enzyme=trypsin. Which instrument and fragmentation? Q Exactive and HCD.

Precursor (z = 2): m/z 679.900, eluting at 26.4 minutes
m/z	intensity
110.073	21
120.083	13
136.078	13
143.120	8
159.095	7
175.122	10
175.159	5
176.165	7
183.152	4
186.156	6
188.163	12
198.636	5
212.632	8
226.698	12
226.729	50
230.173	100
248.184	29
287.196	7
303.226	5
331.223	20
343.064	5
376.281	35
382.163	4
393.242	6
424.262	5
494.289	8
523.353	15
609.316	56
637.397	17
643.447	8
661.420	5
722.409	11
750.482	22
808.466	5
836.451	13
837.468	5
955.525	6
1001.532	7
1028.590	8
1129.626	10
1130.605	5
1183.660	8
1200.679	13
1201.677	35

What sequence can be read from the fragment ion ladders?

Since the precursor at m/z 679.900 has charge 2+, its neutral mass is 1357.785 Da.

For the y series, read from the C-terminus and start from water plus a proton (19.018):
y1 376.281: +357.263 = K(+229.16)
y2 523.353: +147.072 = F
y3 637.397: +114.044 = N
y4 750.482: +113.085 = L/I
What remains between the final y ion and the whole peptide (MH+)? 608.31 = an open gap

The b series goes from the N-terminus, and its starting value is a proton (1.007):
b1 331.223: +330.216 = T with the terminal +229.16
b2 494.289: +163.066 = Y
b3 609.316: +115.027 = D
b4 722.409: +113.093 = L/I
b5 836.451: +114.042 = N
Final b -> MH+ less water: 504.33 = perhaps F + K(+229.16) (order unknown)

The matched peptide is (+229.16)-TYDLNFK(+229.16), calculated mass 1357.765 Da. Note that the steps do not separate L from I.

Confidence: 0.99
Interpreted peaks:
  120.083 immonium F
  136.078 immonium Y
  230.173 tag ion
  303.226 a1
  331.223 b1
  376.281 y1
  494.289 b2
  523.353 y2
  609.316 b3
  637.397 y3
  722.409 b4
  750.482 y4
  836.451 b5
  837.468 b5 iso1